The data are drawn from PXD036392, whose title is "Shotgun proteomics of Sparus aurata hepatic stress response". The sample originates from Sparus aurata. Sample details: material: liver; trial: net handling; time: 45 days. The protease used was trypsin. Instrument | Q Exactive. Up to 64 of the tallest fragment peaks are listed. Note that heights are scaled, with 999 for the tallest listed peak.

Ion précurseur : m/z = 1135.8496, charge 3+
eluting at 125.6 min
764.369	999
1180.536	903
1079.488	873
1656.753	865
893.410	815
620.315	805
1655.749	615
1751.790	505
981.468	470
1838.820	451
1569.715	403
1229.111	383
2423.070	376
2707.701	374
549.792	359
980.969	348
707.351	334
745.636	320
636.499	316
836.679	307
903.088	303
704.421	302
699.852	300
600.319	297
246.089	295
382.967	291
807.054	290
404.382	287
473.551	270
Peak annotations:
764.369 y7
1180.536 y10
1079.488 y9
1656.753 b14 isotope
893.410 y8
620.315 y5
1655.749 b14
707.351 y6
Top hit: FDNTNRMELGNLYSPEAC[+57.0215]LTWEGSPYQGR
Assignment confidence: good
Not ruled out: nothing close
PTMs: carbamidomethylation on C18
Formula: C147H217N41O49S2
Theoretical neutral mass: 3404.5190 Da
Precursor error: +2.3 ppm
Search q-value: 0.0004
Protein's organism: Sparus aurata
Residues the ladder does not order: F1-S14, P15-L19, P25-R29